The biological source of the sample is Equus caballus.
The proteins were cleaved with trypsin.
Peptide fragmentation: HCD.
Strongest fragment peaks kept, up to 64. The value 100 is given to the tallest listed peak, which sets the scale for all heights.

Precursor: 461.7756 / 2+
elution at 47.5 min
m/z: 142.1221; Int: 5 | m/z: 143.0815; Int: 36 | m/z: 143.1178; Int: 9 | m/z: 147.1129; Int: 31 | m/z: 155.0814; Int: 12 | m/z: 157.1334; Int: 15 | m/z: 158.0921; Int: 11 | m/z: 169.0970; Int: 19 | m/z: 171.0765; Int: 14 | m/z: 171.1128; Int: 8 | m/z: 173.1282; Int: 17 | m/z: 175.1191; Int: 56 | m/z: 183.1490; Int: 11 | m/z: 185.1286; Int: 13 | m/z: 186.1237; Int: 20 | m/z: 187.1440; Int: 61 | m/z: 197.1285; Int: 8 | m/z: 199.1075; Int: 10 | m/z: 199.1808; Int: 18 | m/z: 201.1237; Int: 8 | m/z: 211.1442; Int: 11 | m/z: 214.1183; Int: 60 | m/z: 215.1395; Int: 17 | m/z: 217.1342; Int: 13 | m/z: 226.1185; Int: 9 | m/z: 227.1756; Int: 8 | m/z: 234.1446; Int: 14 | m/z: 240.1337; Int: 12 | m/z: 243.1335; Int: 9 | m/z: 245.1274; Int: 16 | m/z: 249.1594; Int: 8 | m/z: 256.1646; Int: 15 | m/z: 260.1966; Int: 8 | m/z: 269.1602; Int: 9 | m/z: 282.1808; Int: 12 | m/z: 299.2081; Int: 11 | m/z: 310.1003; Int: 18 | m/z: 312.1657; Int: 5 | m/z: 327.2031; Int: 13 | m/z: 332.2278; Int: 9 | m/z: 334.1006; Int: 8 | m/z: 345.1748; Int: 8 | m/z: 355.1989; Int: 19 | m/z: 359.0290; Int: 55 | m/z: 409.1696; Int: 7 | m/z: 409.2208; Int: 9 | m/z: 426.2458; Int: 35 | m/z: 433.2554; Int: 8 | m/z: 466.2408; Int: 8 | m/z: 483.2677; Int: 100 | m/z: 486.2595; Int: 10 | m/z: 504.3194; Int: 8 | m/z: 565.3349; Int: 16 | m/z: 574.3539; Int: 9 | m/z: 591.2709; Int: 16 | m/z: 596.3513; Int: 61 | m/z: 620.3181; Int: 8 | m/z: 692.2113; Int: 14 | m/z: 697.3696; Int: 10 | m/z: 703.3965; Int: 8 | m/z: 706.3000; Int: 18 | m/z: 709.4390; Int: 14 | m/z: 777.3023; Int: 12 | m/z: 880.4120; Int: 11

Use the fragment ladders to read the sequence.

The neutral mass is 921.537 Da for the 2+ precursor at m/z 461.7756.

The y ions, taken from the C-terminus, build up from water plus a proton (19.018):
y1 175.1191: +156.1013 = R
y 426.2458: +251.1267 = a gap of unknown composition
y 483.2677: +57.0219 = G
y 596.3513: +113.0836 = L/I
y 709.4390: +113.0877 = L/I
Remainder from the last y ion to MH+: 213.10 = possibly G + R, or N + V

b series read N-terminus first; origin at a proton (1.007):
b2 143.0815: +142.0742 = tentatively A + A
b3 214.1183: +71.0368 = A
b4 327.2031: +113.0848 = L/I

The steps fix [142.0742]ALLG[251.1267]R, where a mass stands for residues that they leave open. Read L as L or I.

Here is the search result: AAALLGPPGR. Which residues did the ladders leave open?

142.0742 Da is AA, whose residues add up to 142.074.
251.1267 Da is PPG, whose residues add up to 251.127.
The whole peptide comes to 921.540 Da, against 921.537 measured.

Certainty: firm
Marked peaks: {"143.0815": "b2+", "158.0921": "y1-NH3+", "175.1191": "y1+", "186.1237": "a3+", "214.1183": "b3+", "256.1646": "internal-AAL", "299.2081": "a4+", "312.1657": "y3-NH3+", "327.2031": "b4+", "409.2208": "y4-NH3+", "426.2458": "y4+", "466.2408": "y5-NH3+", "483.2677": "y5+", "596.3513": "y6+", "709.4390": "y7+"}
Probably mixed in: KEPPLLELEGKK/3 at m/z 460.94, with y1+ 147.1129, y3+ 332.2278, b3+ 355.1989, b5+ 565.3349, y5+ 574.3539, y6+ 703.3965